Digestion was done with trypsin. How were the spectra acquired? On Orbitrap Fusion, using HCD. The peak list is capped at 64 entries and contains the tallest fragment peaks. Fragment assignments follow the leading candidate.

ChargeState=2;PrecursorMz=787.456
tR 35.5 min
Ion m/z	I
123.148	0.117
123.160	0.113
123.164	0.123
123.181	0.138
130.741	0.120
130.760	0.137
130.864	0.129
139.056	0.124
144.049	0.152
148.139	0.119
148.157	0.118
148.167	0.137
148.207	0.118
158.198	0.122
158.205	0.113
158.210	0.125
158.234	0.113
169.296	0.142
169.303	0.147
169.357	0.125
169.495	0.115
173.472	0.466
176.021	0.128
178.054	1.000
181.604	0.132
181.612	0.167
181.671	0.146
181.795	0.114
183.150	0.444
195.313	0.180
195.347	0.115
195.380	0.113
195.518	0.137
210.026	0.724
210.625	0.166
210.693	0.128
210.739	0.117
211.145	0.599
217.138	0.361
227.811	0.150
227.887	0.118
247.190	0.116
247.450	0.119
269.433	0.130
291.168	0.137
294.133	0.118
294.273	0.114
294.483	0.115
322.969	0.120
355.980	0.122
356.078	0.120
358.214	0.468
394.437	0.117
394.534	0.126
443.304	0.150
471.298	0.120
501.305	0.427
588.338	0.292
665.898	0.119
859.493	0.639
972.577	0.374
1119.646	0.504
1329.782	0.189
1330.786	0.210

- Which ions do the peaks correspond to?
  291.168	y3
501.305	y5
588.338	y6
859.493	y9
972.577	y10
1119.646	y11
1329.782	y13
217.138	a2
358.214	internal PLF
471.298	internal IPLF
1330.786	y13 iso1

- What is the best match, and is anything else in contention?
  1. MIPLFIASLSPLSGK (confident)

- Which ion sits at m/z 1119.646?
  The ion y11 accounts for m/z 1119.646: the last 11 residues (FIASLSPLSGK), charge 1+.

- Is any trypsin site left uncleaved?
  The peptide contains none.

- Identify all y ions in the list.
  y3, y5, y6, y9, y10, y11 and y13.